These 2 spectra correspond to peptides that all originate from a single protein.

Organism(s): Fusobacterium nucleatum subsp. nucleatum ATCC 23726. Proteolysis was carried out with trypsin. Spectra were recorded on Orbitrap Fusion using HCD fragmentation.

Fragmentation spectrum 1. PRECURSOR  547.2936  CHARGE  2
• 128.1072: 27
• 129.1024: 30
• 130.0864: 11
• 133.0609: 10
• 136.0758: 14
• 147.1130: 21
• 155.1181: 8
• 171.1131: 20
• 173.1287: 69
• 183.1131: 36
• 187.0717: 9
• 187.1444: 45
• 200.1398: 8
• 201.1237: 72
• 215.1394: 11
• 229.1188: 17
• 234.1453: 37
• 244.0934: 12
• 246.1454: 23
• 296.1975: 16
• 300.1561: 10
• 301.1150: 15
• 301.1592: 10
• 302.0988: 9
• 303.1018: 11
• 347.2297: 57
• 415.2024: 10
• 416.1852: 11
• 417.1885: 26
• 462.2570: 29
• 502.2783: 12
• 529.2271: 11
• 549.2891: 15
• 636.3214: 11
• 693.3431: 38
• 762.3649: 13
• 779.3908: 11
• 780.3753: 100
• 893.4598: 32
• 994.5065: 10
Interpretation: VTISGSSN[Deamidated]LSK, 0.99
Labelled peaks: 780.3753 (y(8)), 201.1237 (b(2)), 173.1287 (a(2)), 347.2297 (y(3)), 187.1444 (internal TI-CO), 693.3431 (y(7)), 234.1453 (y(2)), 183.1131 (b(2)-H2O), 893.4598 (y(9)), 129.1024 (y(1)-H2O), 462.2570 (y(4)), 147.1130 (y(1)), 229.1188 (internal N[Deamidated]L), 296.1975 (b(3)-H2O), 549.2891 (y(5)), 762.3649 (y(8)-H2O), 130.0864 (y(1)-NH3), 636.3214 (y(6)), 215.1394 (internal TI), 994.5065 (y(10))

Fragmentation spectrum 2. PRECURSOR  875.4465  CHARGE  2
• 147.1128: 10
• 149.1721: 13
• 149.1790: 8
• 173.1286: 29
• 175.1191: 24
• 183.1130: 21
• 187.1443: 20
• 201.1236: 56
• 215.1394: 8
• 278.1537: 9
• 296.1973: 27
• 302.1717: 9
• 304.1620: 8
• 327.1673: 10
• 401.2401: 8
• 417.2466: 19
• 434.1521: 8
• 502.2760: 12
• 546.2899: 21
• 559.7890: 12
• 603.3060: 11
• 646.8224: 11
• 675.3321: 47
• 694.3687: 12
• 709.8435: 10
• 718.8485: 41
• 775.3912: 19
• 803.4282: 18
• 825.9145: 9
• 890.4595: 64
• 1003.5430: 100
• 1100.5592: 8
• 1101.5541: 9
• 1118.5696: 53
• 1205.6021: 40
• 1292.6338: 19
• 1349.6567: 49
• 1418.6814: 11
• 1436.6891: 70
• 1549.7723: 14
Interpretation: VTISGSSN[Deamidated]LSKEEIER, 0.99
Labelled peaks: 1003.5430 (y(8)), 1436.6891 (y(13)), 890.4595 (y(7)), 201.1236 (b(2)), 1118.5696 (y(9)), 1349.6567 (y(12)), 675.3321 (y(5)), 718.8485 (y(13)^2), 1205.6021 (y(10)), 173.1286 (a(2)), 296.1973 (b(3)-H2O), 175.1191 (y(1)), 183.1130 (b(2)-H2O), 546.2899 (y(4)), 187.1443 (internal TI-CO), 417.2466 (y(3)), 1292.6338 (y(11)), 775.3912 (y(14)^2), 803.4282 (y(6)), 1549.7723 (y(14)), 502.2760 (y(8)^2), 559.7890 (y(9)^2), 1418.6814 (y(13)-H2O), 646.8224 (y(11)^2), 603.3060 (y(10)^2), 709.8435 (y(13)-H2O^2), 302.1717 (internal TIS), 1101.5541 (y(9)-NH3), 825.9145 (y(15)^2), 1100.5592 (y(9)-H2O), 215.1394 (internal TI), 304.1620 (y(2)), 401.2401 (b(4))

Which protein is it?
Chaperone protein DnaK (dnaK, Q8RH05).

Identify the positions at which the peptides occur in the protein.
VTISGSSNLSK (470-480), VTISGSSNLSKEEIER (470-485).

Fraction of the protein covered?
Sequence coverage is 3% (16 of 607 residues).